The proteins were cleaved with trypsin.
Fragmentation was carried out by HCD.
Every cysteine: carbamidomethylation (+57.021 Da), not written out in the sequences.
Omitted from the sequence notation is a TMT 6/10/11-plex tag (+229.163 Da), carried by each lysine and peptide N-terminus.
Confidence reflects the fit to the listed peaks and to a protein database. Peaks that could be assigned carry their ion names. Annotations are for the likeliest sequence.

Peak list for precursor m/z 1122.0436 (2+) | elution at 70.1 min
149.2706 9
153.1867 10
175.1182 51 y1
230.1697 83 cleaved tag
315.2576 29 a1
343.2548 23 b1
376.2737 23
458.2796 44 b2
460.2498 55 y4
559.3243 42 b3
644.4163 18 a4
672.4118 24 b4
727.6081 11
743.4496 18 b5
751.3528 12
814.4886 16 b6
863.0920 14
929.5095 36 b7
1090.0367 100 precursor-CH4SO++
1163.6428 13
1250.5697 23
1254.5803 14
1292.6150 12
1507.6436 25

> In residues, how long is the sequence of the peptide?
It has 18 residues.

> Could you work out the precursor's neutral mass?
That works out to 2242.073 Da: (m/z − 1.00728) × 2.

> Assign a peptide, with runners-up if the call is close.
IDTIAADESFTQM(ox)DLGDR [90%]

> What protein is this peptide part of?
Ephrin type-A receptor 6 (EPHA6, Q9UF33, Homo sapiens), residues 148 to 165; it is shared, with other genes numbering 3.

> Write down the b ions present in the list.
b1, b2, b3, b4, b5, b6 and b7.

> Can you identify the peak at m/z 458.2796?
The peak at m/z 458.2796 is b2: the first 2 residues (ID), charge 1+.

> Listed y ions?
y1 and y4.